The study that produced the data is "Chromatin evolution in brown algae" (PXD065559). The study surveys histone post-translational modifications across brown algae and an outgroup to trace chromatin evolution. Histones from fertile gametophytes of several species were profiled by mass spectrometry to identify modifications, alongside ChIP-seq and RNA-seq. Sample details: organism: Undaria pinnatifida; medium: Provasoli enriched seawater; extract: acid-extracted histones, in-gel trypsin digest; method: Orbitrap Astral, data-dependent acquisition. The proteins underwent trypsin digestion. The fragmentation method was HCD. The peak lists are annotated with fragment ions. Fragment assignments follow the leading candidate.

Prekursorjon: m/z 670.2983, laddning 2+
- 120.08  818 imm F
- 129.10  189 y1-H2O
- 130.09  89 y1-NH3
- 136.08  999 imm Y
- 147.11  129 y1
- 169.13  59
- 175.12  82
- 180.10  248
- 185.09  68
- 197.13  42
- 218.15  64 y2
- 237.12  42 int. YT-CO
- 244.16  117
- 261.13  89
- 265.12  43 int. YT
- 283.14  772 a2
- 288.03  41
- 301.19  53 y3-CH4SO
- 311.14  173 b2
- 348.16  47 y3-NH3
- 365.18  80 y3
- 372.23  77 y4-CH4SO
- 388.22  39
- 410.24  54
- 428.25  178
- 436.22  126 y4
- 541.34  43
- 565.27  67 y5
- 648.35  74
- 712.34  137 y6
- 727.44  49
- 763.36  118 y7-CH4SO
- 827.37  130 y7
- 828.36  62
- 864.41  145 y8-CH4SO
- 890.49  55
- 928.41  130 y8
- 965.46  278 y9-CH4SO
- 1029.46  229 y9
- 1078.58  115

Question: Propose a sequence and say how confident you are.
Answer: FYTTDFEAM[+15.9949]AK
Match confidence: 0.99
Competing matches: none